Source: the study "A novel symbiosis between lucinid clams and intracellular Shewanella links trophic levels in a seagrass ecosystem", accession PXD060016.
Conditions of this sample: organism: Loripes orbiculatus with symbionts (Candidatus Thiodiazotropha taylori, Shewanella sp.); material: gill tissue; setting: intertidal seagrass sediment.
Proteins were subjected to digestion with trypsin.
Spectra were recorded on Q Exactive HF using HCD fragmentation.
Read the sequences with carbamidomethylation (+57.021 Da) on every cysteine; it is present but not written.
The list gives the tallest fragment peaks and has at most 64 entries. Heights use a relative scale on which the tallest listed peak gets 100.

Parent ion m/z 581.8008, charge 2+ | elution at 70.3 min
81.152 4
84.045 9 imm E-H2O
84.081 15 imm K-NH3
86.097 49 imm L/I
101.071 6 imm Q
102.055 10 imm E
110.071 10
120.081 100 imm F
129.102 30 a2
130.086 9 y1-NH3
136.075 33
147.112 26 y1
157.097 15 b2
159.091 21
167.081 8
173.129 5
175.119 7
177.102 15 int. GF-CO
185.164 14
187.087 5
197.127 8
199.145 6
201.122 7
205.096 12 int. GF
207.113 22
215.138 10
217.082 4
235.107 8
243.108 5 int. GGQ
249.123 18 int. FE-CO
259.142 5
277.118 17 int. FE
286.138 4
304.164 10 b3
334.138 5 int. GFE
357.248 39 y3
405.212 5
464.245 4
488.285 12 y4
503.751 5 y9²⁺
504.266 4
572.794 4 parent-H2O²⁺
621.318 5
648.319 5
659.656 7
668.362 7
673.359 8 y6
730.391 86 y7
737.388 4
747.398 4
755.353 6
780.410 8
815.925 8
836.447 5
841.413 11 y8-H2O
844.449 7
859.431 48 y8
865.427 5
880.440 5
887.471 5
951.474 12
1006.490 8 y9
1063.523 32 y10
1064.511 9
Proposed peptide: VGFEGGQMPLK
How sure: 0.99
Modified residues: none
Formula: C52H83N13O15S
Intensity explained: 67%
Bond coverage: 8 of 10
Measured neutral mass: 1161.587 Da
Order taken from the database: G6-Q7, P9-L10